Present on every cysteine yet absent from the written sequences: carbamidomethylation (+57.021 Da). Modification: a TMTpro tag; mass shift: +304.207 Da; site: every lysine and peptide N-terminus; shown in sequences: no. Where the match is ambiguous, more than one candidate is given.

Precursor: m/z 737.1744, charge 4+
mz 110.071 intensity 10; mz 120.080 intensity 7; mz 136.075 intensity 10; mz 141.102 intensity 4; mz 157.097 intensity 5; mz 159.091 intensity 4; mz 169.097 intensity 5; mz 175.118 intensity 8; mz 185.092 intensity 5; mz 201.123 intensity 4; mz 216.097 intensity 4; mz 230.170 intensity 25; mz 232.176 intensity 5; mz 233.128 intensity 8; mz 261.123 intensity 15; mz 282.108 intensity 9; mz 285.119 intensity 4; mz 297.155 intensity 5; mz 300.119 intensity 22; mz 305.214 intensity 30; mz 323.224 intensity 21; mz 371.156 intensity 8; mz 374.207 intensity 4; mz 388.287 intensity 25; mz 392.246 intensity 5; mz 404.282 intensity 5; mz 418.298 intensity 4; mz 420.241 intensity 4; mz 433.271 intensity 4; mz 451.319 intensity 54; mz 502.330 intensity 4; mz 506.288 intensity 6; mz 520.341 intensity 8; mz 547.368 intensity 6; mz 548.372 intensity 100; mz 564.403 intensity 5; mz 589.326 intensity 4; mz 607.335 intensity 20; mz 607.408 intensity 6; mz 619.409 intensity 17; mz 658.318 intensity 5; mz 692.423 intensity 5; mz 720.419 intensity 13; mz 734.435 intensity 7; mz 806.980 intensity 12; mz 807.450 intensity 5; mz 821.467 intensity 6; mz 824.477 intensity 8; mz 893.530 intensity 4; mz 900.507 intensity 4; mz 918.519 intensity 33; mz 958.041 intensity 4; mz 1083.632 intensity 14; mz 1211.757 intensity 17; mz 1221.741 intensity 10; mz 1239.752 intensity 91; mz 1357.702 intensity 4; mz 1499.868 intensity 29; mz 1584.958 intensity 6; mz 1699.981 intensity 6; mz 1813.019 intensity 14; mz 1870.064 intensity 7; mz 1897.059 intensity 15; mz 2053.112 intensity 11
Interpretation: SNTISKPYISNTLPSDAPK 99%
Modifications: only the fixed ones | Formula: C113[13C]21H220N26[15N]6O40 | Bonds covered: 16 of 18 | Source protein: Cordon-bleu protein-like 1 (Cobll1, Q3UMF0) | Protein positions: 317-335 | Order not fixed by the main ion series: P7-Y8, N11-T12
Fragment annotation: Imm-Y (136.075), internal AP-CO (141.102), internal PS-CO (157.097), internal AP (169.097), internal PS (185.092), internal IS (201.123), internal NT (216.097), internal PY-CO (233.128), internal PY (261.123), internal PSD-H2O (282.108), internal PSD (300.119), whole tag (305.214), internal PSDA (371.156), internal PYI (374.207), b1+ (392.246), y1+ (451.319), internal SK-H2O (502.330), b2+ (506.288), internal SK (520.341), y2+ (548.372), b3-H2O+ (589.326), b3+ (607.335), y3+ (619.409), a4+ (692.423), b4+ (720.419), y4+ (734.435), b9++ (806.980), b5+ (807.450), y5+ (821.467), y6-H2O+ (900.507), y6+ (918.519), b12++ (958.041), a6+ (1211.757), b6-H2O+ (1221.741), b6+ (1239.752), b8+ (1499.868), b10+ (1699.981), b12-H2O+ (1897.059)

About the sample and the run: Material from Mus musculus was analysed. Proteolysis was carried out with trypsin. Acquisition instrument: Orbitrap Fusion Lumos.